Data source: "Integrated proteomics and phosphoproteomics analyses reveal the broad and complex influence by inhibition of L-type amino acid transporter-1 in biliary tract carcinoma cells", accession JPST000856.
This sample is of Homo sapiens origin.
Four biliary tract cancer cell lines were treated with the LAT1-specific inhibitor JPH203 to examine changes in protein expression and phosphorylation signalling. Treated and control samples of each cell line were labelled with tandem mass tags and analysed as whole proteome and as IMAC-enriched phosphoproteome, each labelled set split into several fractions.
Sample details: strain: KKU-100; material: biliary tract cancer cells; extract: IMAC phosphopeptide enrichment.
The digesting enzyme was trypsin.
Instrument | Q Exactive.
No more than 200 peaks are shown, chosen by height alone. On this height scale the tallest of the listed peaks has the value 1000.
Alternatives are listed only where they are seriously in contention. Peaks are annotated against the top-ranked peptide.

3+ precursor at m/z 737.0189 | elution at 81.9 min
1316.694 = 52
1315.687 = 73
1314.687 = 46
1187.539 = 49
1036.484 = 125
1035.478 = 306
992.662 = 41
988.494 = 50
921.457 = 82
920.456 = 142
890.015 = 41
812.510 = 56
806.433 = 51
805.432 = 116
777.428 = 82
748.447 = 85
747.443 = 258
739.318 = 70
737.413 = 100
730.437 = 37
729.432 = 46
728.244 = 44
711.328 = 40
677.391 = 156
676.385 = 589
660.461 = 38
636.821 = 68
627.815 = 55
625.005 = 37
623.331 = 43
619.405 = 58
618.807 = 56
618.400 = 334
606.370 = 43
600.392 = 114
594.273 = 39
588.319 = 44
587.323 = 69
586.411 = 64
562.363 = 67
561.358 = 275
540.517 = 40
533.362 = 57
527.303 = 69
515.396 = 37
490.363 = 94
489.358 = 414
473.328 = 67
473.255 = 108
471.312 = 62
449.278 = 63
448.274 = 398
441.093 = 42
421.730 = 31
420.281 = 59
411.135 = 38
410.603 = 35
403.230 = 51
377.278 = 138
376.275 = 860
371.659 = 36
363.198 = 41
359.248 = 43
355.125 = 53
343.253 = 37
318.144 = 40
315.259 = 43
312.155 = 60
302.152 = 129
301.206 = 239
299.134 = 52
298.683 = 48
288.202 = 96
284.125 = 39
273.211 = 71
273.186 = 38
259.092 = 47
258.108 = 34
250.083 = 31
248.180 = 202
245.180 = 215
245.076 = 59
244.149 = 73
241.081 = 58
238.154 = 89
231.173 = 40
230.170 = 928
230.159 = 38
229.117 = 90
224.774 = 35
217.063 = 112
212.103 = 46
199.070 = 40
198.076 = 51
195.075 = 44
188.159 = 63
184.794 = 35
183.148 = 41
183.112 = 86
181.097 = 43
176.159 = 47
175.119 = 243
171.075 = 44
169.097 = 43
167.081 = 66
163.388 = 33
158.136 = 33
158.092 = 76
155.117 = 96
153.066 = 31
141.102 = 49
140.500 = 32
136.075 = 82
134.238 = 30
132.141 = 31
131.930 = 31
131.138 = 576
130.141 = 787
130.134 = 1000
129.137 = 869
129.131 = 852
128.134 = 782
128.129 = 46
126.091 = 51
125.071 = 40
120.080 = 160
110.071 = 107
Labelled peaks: 376.275 = y1 | 489.358 = y2 | 245.180 = y2++ | 618.400 = y3 | 747.443 = y4 | 301.206 = b1 | 448.274 = b2 | 561.358 = b3 | 676.385 = b4 | 805.432 = b5 | 920.456 = b6 | 1035.478 = b7 | 359.248 = y1-NH3 | 600.392 = y3-H2O | 729.432 = y4-H2O | 273.211 = a1 | 420.281 = a2 | 533.362 = a3 | 777.428 = a5 | 229.117 = int(LD) | 241.081 = int(EE-H2O) | 245.076 = int(DE) | 259.092 = int(EE) | 120.080 = imm F | 230.170 = tag ion | 128.129 = reporter | 128.134 = reporter | 129.131 = reporter | 129.137 = reporter | 130.134 = reporter | 130.141 = reporter | 131.138 = reporter | 132.141 = reporter iso1 | 231.173 = tag ion iso1 | 377.278 = y1 iso1 | 449.278 = b2 iso1 | 490.363 = y2 iso1 | 562.363 = b3 iso1 | 619.405 = y3 iso1 | 677.391 = b4 iso1 | 730.437 = y4-H2O iso1 | 748.447 = y4 iso1 | 806.433 = b5 iso1 | 921.457 = b6 iso1 | 1036.484 = b7 iso1
Shortlist: {"(+229.16)-AFLDEDDM(+15.99)S(+79.97)LEEIK(+229.16)": 0.99}
Modifications: a TMT 6/10/11-plex tag on the N-terminus, oxidation on M8, phosphorylation on S9 and a TMT 6/10/11-plex tag on K14; Formula: C87[13C]8H152N17[15N]2O36PS; Calculated monoisotopic mass: 2208.0315 Da; Mass error: +1.5 ppm; Share of listed intensity explained: 72%; Bond coverage: 11 of 13; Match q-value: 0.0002; Source protein: Ankyrin repeat and LEM domain-containing protein 2 (ANKLE2, Q86XL3); Location: 639-652; Measured neutral mass: 2208.035 Da; Stretches of unproven order: M8-L10